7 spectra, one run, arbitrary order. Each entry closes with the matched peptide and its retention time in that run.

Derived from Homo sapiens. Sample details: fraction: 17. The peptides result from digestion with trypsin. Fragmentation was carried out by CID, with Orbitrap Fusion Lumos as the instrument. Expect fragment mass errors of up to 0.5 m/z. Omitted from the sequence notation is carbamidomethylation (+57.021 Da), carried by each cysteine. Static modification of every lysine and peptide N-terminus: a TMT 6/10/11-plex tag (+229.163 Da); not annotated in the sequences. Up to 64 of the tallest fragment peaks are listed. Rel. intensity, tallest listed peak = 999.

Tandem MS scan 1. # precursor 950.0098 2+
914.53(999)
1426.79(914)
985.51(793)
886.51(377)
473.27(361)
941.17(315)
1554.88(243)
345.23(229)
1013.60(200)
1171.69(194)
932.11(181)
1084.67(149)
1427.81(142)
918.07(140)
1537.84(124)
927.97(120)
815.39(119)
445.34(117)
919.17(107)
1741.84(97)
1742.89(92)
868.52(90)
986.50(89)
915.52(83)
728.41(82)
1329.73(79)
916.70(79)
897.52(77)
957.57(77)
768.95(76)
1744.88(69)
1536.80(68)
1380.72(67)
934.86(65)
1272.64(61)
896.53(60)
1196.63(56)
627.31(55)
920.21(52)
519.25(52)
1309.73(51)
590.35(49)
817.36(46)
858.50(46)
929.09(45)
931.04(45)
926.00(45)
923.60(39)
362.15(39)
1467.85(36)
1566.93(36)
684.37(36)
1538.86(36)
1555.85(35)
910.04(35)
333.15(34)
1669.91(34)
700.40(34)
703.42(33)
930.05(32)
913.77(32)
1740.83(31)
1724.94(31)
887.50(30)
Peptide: DQPGTSAVPNLASVGTR 0.99
Annotated peaks: 914.53 y9, 1426.79 y15, 985.51 b8, 886.51 b7, 473.27 b2, 941.17 prec-18^2, 1554.88 y16, 345.23 b1, 1013.60 y10, 1171.69 y12, 1084.67 y11, 1427.81 y15 13C, 1537.84 y16-17, 815.39 b6, 445.34 a2, 868.52 b7-18, 986.50 b8 13C, 915.52 y9 13C, 728.41 b5, 1329.73 y14, 897.52 y9-17, 957.57 a8, 768.95 y16-18^2, 1536.80 y16-18, 1380.72 b12, 1272.64 y13, 896.53 y9-18, 1196.63 b10, 627.31 b4, 519.25 y5, 1309.73 b11, 590.35 y6, 817.36 y8, 858.50 a7, 1467.85 b13, 1566.93 b14, 1555.85 y16 13C, 333.15 y3, 700.40 a5, 703.42 y7, 1724.94 b16, 887.50 b7 13C
RT: 67.4 min

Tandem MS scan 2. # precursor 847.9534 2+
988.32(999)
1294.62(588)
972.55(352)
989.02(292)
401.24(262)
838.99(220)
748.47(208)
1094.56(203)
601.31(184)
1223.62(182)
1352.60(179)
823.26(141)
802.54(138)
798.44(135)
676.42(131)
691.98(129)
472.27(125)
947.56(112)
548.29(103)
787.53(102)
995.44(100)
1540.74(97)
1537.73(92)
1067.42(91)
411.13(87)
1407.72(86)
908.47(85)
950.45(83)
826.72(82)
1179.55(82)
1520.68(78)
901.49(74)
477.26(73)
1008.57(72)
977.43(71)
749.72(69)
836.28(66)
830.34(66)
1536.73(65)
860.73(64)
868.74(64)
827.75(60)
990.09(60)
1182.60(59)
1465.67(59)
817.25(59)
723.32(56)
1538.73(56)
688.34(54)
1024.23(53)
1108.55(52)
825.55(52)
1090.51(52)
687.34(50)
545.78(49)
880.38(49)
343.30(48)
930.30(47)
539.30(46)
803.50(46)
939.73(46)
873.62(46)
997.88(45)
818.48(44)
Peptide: LEEFCSLADLIR 0.99
Annotated peaks: 1294.62 b9, 401.24 y3, 838.99 prec-18^2, 748.47 b4, 1094.56 y9, 601.31 b3, 1223.62 y10, 1352.60 y11, 472.27 b2, 947.56 y8, 787.53 y7, 995.44 b6, 1407.72 b10, 908.47 b5, 1179.55 b8, 1520.68 b11, 977.43 b6-18, 1108.55 b7, 1090.51 b7-18, 880.38 a5, 343.30 b1
RT: 140.5 min

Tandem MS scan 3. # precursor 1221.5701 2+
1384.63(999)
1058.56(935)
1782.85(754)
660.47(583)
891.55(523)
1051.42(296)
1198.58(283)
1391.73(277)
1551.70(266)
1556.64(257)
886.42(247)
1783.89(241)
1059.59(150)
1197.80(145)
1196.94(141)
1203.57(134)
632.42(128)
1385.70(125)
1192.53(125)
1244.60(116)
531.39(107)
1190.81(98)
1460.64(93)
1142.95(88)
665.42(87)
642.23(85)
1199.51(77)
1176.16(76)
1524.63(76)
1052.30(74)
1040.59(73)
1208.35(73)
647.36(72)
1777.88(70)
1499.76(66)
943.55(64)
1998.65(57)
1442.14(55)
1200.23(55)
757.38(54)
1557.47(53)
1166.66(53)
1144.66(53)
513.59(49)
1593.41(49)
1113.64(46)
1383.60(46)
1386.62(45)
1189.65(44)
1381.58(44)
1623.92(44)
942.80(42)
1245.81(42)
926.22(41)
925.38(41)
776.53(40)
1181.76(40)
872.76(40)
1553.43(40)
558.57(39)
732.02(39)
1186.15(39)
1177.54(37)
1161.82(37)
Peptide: LTSEPEGDWFCPECEK 0.99
Annotated peaks: 1384.63 y8, 1058.56 b8, 1782.85 y12, 660.47 b4, 891.55 y5, 1051.42 y6, 1198.58 y7, 1391.73 b10, 1551.70 b11, 1556.64 y10, 886.42 b6, 1783.89 y12 13C, 1059.59 b8 13C, 632.42 a4, 1385.70 y8 13C, 1244.60 b9, 531.39 b3, 665.42 y3, 1199.51 y7 13C, 1052.30 y6 13C, 1040.59 b8-18, 647.36 y3-18, 1777.88 b13, 1499.76 y9, 943.55 b7, 757.38 b5, 1557.47 y10 13C, 925.38 b7-18
RT: 100.6 min

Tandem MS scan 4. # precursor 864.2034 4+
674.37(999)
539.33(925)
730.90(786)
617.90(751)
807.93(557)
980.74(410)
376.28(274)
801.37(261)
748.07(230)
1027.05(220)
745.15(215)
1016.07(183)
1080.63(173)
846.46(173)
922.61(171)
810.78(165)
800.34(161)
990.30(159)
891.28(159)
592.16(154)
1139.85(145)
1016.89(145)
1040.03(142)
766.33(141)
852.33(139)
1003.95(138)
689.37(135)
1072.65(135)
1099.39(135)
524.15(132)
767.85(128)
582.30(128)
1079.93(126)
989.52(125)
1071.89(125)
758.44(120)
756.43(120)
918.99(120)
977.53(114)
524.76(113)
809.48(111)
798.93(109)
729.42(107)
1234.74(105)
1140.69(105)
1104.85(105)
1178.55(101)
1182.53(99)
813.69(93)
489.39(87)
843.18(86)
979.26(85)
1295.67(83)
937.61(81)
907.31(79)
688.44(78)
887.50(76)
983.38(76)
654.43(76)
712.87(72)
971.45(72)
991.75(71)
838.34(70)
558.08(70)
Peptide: EFEETMDALQADIDQLEAEKAELK 0.99
Annotated peaks: 980.74 y13^2, 376.28 y1, 745.15 y9^2, 1016.07 y14^2, 1040.03 b16^2, 689.37 y4, 758.44 y16^3, 1104.85 b17^2, 1182.53 b8, 489.39 y2, 1295.67 b9, 688.44 y8^2, 983.38 b15^2, 654.43 y13^3, 971.45 y13-18^2
RT: 158.8 min

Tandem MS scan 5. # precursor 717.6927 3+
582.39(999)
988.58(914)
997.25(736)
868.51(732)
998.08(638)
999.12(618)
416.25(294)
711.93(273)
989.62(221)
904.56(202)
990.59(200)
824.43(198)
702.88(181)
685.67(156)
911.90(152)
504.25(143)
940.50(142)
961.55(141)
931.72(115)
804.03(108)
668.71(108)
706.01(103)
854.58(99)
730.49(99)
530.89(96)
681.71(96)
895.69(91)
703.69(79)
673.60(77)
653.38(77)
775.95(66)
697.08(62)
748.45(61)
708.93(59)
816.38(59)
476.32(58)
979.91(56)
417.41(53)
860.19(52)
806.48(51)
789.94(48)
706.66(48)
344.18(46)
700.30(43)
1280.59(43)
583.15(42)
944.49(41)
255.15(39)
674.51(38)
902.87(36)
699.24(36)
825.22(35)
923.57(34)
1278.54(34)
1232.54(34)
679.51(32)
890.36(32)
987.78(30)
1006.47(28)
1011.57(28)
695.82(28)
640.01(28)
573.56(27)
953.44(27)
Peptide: NCPTNGDKNFESGPR 0.99
Annotated peaks: 582.39 y8^2, 988.58 b7, 868.51 b11^2, 416.25 y4, 711.93 prec-18^3, 989.62 b7 13C, 904.56 y14^2, 824.43 y13^2, 911.90 b12^2, 504.25 b2, 940.50 b13^2, 931.72 b13-18^2, 804.03 b10^2, 668.71 y10^2, 730.49 b9^2, 895.69 y14-18^2, 673.60 b8^2, 775.95 y12^2, 816.38 b5, 476.32 a2, 417.41 y4 13C, 806.48 y7, 344.18 b1, 255.15 y2-17, 1278.54 y9, 640.01 y9^2
RT: 34.4 min

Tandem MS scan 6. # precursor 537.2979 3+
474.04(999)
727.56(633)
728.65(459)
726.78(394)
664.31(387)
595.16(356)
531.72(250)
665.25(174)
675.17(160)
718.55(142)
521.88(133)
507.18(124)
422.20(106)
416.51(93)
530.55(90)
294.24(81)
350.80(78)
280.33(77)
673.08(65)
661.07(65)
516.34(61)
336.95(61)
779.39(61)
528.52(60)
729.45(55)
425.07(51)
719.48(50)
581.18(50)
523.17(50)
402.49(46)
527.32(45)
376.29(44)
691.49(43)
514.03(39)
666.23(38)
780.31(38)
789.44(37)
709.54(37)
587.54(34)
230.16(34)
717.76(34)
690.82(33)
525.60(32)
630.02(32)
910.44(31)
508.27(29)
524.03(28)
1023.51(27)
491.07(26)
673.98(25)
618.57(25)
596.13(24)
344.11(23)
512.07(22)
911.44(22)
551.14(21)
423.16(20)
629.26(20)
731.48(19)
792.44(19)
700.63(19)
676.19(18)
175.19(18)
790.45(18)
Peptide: KLMDLECSR 0.99
Annotated peaks: 474.04 b4^2, 664.31 y5, 595.16 b6^2, 531.72 prec-18^3, 665.25 y5 13C, 675.17 b7^2, 718.55 b8^2, 422.20 y3, 416.51 b3^2, 530.55 b5^2, 294.24 b1^2, 779.39 y6, 780.31 y6 13C, 587.54 b1, 910.44 y7, 1023.51 y8, 911.44 y7 13C, 551.14 y4, 423.16 y3 13C, 700.63 b2, 175.19 y1
RT: 58.2 min

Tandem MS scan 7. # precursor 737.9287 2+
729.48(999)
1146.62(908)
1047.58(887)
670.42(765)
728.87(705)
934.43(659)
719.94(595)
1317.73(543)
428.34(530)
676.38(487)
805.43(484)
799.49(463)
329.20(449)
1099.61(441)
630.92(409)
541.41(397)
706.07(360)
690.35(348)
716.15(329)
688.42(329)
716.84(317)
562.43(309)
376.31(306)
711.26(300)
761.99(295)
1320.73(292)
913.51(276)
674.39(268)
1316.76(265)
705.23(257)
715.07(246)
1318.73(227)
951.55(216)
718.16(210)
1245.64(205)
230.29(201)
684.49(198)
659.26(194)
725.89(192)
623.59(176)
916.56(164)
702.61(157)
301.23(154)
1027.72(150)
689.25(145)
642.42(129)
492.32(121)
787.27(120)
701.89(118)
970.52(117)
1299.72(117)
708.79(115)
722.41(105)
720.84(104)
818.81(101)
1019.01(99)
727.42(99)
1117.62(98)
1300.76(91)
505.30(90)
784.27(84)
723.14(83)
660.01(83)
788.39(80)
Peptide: VVLEENGEK 0.99
Annotated peaks: 1146.62 y8, 1047.58 y7, 670.42 b4, 728.87 prec-18^2, 934.43 y6, 428.34 b2, 676.38 y4, 805.43 y5, 799.49 b5, 329.20 b1, 1099.61 b8, 541.41 b3, 562.43 y3, 376.31 y1, 913.51 b6, 301.23 a1, 642.42 a4, 970.52 b7, 505.30 y2
RT: 55.0 min